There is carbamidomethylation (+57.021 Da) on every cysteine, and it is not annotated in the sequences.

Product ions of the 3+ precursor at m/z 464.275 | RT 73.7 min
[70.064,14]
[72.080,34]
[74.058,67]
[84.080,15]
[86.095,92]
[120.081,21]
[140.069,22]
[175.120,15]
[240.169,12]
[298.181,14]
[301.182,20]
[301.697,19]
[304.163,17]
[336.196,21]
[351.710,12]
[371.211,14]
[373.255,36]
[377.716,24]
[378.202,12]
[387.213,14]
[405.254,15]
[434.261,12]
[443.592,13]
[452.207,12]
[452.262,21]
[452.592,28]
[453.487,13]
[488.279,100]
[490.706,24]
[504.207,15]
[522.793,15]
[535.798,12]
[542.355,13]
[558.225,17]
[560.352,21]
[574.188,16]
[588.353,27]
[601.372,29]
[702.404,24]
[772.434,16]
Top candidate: K[Carbamyl]LFGVTTLDVVR
Assignment confidence: probable, 85%
Monoisotopic mass: 1389.7980 Da
Bonds covered: 6 of 11
Protein match: Malate dehydrogenase (L484_015952, W9QNR6)
Location: 218-229
Observed mass: 1389.803 Da
Fragment annotation: {"488.279": "y4", "86.095": "Imm-L/I", "373.255": "y3", "72.080": "Imm-V", "601.372": "y5", "588.353": "b5", "702.404": "y6", "120.081": "Imm-F", "336.196": "b6-H2O^2", "452.262": "b8^2", "560.352": "a5", "301.182": "y5^2", "304.163": "int(FGV)", "772.434": "b7-H2O", "175.120": "y1", "387.213": "b7-NH3^2", "351.710": "y6^2"}

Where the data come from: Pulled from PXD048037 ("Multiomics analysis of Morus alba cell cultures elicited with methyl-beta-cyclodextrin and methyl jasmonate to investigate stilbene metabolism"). Organism of origin: Morus alba. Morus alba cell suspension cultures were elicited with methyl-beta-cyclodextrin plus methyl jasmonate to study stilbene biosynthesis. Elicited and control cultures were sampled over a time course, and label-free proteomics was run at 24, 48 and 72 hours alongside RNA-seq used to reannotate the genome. Sample details: material: suspension culture cells; extract: total protein, phenol extraction, tryptic digest. The proteins underwent trypsin digestion. Precursors were fragmented using CID; instrument: 6550 iFunnel Q-TOF LC/MS.